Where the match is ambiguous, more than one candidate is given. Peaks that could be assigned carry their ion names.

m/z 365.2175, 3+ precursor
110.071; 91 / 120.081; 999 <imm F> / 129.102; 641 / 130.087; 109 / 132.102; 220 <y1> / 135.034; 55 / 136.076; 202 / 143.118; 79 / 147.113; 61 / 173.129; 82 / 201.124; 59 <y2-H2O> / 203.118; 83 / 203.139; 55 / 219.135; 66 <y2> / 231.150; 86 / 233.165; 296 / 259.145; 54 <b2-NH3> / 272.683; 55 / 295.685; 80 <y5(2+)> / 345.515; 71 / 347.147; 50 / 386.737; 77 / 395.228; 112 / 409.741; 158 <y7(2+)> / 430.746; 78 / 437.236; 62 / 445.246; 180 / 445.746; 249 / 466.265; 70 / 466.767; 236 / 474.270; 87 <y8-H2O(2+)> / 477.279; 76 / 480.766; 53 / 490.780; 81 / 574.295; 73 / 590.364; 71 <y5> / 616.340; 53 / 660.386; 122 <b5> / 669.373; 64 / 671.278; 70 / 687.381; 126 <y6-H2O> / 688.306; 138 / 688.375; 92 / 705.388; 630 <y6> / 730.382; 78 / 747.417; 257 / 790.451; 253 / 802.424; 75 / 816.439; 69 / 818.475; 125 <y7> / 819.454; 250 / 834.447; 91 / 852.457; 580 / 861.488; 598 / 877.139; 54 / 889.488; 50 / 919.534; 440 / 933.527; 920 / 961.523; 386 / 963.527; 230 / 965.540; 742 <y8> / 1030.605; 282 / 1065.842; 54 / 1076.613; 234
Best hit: KFIDRKSSL
Confidence: very high, 99%
Mods: none | Formula: C49H84N14O14 | Theoretical neutral mass: 1092.6291 Da | Precursor error: +1.4 ppm | Explained intensity: 29% | Bonds covered: 7 of 8 | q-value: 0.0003 | Protein's organism: Homo sapiens | Measured neutral mass: 1092.631 Da

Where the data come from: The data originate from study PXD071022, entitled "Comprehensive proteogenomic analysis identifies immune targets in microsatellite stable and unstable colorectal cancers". Organism of origin: Homo sapiens. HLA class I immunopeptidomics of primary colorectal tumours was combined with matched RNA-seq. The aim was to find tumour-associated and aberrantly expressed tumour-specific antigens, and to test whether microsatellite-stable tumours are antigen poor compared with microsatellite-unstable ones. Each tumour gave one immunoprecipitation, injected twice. Recorded for this sample: material: primary tumor tissue (colon); clinical group: colorectal adenocarcinoma; extract: HLA class I peptides (W6/32 immunoprecipitation). The peptides were measured without protease digestion. Which instrument? Orbitrap Ascend.